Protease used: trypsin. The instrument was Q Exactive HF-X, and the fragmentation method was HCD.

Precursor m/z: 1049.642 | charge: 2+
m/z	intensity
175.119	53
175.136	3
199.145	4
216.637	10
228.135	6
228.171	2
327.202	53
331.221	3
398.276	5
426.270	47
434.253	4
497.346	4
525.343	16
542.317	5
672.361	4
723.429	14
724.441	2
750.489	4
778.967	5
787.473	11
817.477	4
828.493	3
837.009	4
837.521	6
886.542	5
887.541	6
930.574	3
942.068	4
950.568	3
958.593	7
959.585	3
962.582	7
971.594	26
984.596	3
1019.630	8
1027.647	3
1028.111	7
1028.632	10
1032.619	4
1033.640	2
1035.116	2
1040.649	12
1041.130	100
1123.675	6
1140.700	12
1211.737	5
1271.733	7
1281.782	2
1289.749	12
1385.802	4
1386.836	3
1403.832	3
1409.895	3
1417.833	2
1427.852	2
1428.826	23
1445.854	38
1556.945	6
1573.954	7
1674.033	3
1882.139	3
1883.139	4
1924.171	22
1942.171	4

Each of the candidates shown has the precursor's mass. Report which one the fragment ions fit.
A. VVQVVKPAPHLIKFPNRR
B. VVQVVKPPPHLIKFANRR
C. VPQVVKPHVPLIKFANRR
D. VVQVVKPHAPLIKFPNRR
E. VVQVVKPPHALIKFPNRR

VVQVVKPHAPLIKFPNRR, option D. Series b and y, matched ions: 22 for A, 16 for B, 7 for C, 26 for D and 23 for E.

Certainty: 99%
What each peak is:
175.12 → y(1)
199.15 → b(2)
228.14 → int. VQ
228.17 → int. VK
327.20 → b(3)
331.22 → y(2)
398.28 → a(4)
426.27 → b(4)
434.25 → int. KPHA
497.35 → a(5)
525.34 → b(5)
542.32 → y(4)
672.36 → y(5)-NH3
723.43 → y(12)++
750.49 → b(7)
778.97 → y(13)-NH3++
787.47 → y(13)++
817.48 → y(6)
828.49 → y(14)-NH3++
837.01 → y(14)++
886.54 → y(15)++
887.54 → b(8)
930.57 → y(7)
942.07 → y(16)-NH3++
950.57 → y(16)++
958.59 → b(9)
962.58 → b(17)++
1040.65 → parent-H2O++
1041.13 → parent-NH3++
1123.68 → y(9)-NH3
1140.70 → y(9)
1211.74 → y(10)
1281.78 → b(12)
1409.90 → b(13)
1428.83 → y(12)-NH3
1445.85 → y(12)
1556.95 → b(14)
1573.95 → y(13)
1883.14 → y(16)-NH3
1924.17 → b(17)